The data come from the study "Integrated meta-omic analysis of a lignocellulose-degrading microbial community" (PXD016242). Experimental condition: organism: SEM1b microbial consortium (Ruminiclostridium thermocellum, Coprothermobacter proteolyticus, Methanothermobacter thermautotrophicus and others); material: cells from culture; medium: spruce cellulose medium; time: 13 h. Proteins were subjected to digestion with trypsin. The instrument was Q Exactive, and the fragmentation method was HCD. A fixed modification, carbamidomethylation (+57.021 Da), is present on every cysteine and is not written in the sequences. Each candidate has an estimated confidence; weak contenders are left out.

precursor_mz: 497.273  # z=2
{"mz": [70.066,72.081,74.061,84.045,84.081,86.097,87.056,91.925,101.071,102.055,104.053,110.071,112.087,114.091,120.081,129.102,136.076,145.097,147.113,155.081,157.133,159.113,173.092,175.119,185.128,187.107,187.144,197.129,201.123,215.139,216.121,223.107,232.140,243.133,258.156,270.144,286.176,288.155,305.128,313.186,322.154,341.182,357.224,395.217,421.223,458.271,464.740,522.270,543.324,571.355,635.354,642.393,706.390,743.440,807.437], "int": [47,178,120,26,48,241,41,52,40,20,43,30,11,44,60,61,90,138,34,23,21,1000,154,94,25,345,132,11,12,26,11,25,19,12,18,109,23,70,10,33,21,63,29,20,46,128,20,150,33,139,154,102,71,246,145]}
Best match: SVTALTVM[Oxidation]R
P(correct): 99%
Theoretical neutral mass: 992.5325 Da
Share of listed intensity explained: 85%
Backbone bonds with an ion: 7 of 8
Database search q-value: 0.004
Species: Coprothermobacter proteolyticus
Annotated peaks:
72.081  immonium V
74.061  immonium T
86.097  immonium L/I
104.053  immonium M
112.087  immonium R-NH3
145.097  TA-CO internal
155.081  TA-H2O internal
157.133  AL-CO internal
159.113  a2
173.092  TA internal
175.119  y1
185.128  AL internal
187.107  b2
187.144  LT-CO internal
197.129  LT-H2O internal
201.123  VT internal
215.139  LT internal
258.156  y2-CH4SO
270.144  b3-H2O
286.176  TAL internal
288.155  b3
305.128  y2-NH3
322.154  y2
341.182  b4-H2O
357.224  y3-CH4SO
395.217  y7-H2O^2
421.223  y3
458.271  y4-CH4SO
522.270  y4
571.355  y5-CH4SO
635.354  y5
642.393  y6-CH4SO
706.390  y6
743.440  y7-CH4SO
807.437  y7